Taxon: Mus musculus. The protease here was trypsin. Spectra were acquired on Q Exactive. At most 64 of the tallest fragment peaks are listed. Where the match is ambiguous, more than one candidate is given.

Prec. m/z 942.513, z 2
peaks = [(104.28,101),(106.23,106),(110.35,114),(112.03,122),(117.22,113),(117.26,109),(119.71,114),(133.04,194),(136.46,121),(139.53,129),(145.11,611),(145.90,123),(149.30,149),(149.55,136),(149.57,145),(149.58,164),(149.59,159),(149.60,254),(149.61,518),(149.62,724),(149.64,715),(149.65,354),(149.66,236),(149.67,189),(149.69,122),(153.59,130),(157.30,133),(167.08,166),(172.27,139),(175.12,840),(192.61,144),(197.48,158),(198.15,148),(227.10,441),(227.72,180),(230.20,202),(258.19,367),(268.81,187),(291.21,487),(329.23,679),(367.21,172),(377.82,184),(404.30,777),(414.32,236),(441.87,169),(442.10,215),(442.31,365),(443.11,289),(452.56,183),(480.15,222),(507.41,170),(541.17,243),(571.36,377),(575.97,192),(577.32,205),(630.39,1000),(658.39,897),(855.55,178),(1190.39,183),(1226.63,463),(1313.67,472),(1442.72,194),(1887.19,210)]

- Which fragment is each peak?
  [(175.12, "y1 +R"), (1313.67, "y11"), (1442.72, "y12 +E"), (258.19, "b1 +(+144.10)-L"), (329.23, "b2 +A"), (442.31, "b3 +L"), (571.36, "b4 +E"), (658.39, "b5 +S"), (1226.63, "b10"), (230.20, "a1"), (414.32, "a3"), (630.39, "a5"), (145.11, "cleaved tag")]

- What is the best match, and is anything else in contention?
    (+144.10)-LALESPEVQDLQLER [0.99]

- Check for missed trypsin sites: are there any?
  The peptide contains none.

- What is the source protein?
  Vacuolar protein sorting-associated protein 37C (Vps37c, Q8R105), residues 25 to 39.